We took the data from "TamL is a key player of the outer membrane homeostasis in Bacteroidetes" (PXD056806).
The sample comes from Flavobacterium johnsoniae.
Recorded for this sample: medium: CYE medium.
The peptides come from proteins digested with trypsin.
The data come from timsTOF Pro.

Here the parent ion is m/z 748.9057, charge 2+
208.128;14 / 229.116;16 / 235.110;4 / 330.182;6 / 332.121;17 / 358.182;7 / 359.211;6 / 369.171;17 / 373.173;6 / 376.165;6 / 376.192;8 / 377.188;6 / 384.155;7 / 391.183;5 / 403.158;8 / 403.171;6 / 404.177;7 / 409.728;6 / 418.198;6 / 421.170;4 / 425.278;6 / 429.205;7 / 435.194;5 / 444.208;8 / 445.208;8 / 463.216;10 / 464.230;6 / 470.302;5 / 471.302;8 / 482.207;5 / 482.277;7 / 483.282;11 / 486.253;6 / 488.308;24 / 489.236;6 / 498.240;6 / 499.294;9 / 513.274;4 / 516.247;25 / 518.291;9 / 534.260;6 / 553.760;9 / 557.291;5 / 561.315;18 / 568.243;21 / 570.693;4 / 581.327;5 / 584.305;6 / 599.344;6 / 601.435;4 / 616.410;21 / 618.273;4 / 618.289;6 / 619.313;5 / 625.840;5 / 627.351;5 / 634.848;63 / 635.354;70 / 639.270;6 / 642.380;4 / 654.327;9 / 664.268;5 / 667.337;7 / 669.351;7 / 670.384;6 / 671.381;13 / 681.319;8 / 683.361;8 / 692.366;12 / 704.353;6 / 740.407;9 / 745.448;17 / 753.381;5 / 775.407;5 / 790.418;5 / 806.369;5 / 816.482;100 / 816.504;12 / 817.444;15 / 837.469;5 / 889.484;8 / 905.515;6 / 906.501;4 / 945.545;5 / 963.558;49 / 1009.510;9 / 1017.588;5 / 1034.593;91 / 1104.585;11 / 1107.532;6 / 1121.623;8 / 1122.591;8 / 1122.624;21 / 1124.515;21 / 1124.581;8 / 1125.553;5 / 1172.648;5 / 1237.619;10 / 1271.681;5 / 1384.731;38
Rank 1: IDFSAFAEKDLLK
Match probability: 0.99
PTMs: none | Formula: C70H109N15O21 | Precursor error: +3.1 ppm | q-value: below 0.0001 | Protein match: Phosphoribosylformylglycinamidine synthase (purL, A0A1J7BM76) | Residues: 850-862 | Taxon: Flavobacterium johnsoniae | Order not shown by the fragments: L12-K13
Annotated peaks: [(488.308, "y4"), (616.410, "y5"), (745.448, "y6"), (816.482, "y7"), (963.558, "y8"), (482.277, "y8 2+"), (1034.593, "y9"), (1121.623, "y10"), (561.315, "y10 2+"), (634.848, "y11 2+"), (692.366, "y12 2+"), (229.116, "b2"), (376.192, "b3"), (463.216, "b4"), (534.260, "b5"), (681.319, "b6"), (1009.510, "b9"), (1124.515, "b10"), (1237.619, "b11"), (619.313, "b11 2+"), (470.302, "y4-H2O"), (945.545, "y8-H2O"), (1104.585, "y10-NH3"), (625.840, "y11-H2O 2+"), (683.361, "y12-H2O 2+"), (358.182, "b3-H2O"), (445.208, "b4-H2O"), (516.247, "b5-H2O"), (553.760, "b10-H2O 2+"), (667.337, "b12-NH3 2+"), (235.110, "int. FS"), (373.173, "int. EKD"), (421.170, "int. DFSA"), (444.208, "int. AEKD"), (635.354, "y11 2+ isotope")]